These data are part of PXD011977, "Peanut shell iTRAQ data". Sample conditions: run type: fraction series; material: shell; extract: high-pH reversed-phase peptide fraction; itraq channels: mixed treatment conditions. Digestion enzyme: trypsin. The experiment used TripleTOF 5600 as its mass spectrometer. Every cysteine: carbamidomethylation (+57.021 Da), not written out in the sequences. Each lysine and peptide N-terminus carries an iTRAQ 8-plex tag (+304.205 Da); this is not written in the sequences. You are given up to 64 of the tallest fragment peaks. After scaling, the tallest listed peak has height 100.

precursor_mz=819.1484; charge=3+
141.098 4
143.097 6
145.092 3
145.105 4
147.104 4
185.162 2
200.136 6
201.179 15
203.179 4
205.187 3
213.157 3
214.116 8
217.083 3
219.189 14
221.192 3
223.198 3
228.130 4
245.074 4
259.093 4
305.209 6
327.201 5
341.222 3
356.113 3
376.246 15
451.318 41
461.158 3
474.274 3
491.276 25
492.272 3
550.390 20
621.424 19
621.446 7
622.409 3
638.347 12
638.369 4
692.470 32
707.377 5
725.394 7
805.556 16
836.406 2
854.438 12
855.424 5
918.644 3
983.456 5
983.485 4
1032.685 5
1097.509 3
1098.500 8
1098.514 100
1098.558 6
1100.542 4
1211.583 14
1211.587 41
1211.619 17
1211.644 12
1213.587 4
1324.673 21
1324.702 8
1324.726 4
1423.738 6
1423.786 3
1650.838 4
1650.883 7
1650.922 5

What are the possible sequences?
1) ADFSEEDLLVNLLAAVK | 0.99

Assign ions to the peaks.
217.083 (int. SE) | 259.093 (int. EE) | 341.222 (int. NLL) | 376.246 (b1) | 451.318 (y1) | 461.158 (int. SEED) | 491.276 (b2) | 550.390 (y2) | 621.424 (y3) | 638.347 (b3) | 692.470 (y4) | 707.377 (b4-H2O) | 725.394 (b4) | 805.556 (y5) | 836.406 (b5-H2O) | 854.438 (b5) | 918.644 (y6) | 983.456 (b6) | 1032.685 (y7) | 1098.500 (b7) | 1211.583 (b8) | 1324.673 (b9) | 1423.738 (b10) | 1650.838 (b12)

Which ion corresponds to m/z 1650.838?
m/z: 1650.838 | Ion: b12 | Description: the first 12 residues (ADFSEEDLLVNL), charge 1+

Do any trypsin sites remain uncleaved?
No site was missed.

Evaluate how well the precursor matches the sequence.
Compared with the calculated m/z (819.1350), the error amounts to +16.4 ppm.